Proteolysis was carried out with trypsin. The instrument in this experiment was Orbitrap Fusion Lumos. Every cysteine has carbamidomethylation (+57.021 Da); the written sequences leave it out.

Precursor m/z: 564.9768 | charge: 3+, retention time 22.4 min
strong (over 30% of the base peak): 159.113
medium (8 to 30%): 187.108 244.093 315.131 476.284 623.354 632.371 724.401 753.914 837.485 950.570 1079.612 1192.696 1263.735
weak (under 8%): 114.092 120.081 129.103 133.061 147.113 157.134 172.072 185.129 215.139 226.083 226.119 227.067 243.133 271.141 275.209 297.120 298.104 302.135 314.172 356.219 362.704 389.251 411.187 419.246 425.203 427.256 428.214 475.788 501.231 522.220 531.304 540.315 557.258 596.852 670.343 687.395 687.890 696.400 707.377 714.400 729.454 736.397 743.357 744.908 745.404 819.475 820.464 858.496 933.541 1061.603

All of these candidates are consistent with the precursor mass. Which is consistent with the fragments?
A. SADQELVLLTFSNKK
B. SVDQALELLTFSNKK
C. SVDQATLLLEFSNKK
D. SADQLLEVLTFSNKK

The answer is B.

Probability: 99%
Peaks accounted for:
* 147.113 = y1
* 275.209 = y2
* 389.251 = y3
* 476.284 = y4
* 623.354 = y5
* 724.401 = y6
* 362.704 = y6++
* 837.485 = y7
* 419.246 = y7++
* 950.570 = y8
* 475.788 = y8++
* 1079.612 = y9
* 540.315 = y9++
* 1192.696 = y10
* 596.852 = y10++
* 1263.735 = y11
* 632.371 = y11++
* 696.400 = y12++
* 753.914 = y13++
* 187.108 = b2
* 302.135 = b3
* 501.231 = b5
* 743.357 = b7
* 129.103 = y1-H2O
* 707.377 = y6-NH3
* 819.475 = y7-H2O
* 820.464 = y7-NH3
* 933.541 = y8-NH3
* 1061.603 = y9-H2O
* 531.304 = y9-H2O++
* 687.395 = y12-H2O++
* 687.890 = y12-NH3++
* 744.908 = y13-H2O++
* 745.404 = y13-NH3++
* 159.113 = a2
* 157.134 = internal-AL-CO
* 185.129 = internal-AL
* 215.139 = internal-LT
* 243.133 = internal-LE
* 244.093 = internal-DQ
* 314.172 = internal-ALE
* 315.131 = internal-DQA
* 356.219 = internal-LEL
* 427.256 = internal-ALEL
* 428.214 = internal-DQAL
* 120.081 = imm F